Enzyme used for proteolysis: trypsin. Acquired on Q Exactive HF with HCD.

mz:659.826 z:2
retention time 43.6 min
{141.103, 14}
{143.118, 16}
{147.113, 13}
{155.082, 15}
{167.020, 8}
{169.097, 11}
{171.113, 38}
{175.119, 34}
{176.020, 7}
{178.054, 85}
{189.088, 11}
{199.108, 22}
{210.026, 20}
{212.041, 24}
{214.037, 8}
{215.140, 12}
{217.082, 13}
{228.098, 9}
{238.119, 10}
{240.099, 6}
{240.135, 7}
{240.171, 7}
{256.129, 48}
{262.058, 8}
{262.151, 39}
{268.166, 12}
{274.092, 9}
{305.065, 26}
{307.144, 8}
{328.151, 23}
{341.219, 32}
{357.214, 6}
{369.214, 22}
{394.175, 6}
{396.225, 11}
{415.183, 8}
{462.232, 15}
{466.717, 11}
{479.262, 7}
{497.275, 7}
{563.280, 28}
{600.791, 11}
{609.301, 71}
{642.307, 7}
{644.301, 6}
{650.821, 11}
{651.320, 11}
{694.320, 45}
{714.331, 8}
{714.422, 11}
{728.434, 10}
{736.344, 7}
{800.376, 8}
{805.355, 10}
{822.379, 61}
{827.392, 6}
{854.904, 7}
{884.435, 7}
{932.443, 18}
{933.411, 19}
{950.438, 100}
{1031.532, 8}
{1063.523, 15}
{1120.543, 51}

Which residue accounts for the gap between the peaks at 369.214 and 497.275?
The step is 128.061; glutamine (Q) has residue mass 128.059 and matches it.

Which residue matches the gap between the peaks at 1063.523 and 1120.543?
The gap is 57.020, which matches glycine (G), residue mass 57.021.

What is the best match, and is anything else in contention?
TPGIQQMTAESR, 99%

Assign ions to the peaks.
155.082 → int PG
171.113 → a2+
175.119 → y1+
189.088 → int ES-CO
199.108 → b2+
217.082 → int ES
238.119 → b3-H2O+
256.129 → b3+
262.151 → y2+
268.166 → int PGI
341.219 → a4+
369.214 → b4+
396.225 → int PGIQ
462.232 → y4+
466.717 → y8-H2O++
479.262 → b5-H2O+
497.275 → b5+
563.280 → y5+
600.791 → y11-NH3++
609.301 → y11++
650.821 → p-H2O++
651.320 → p-H2O++ iso1
694.320 → y6+
805.355 → y7-NH3+
822.379 → y7+
933.411 → y8-NH3+
950.438 → y8+
1063.523 → y9+
1120.543 → y10+

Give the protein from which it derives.
Cadherin-10 (Cdh10, P70408), residues 29 to 40.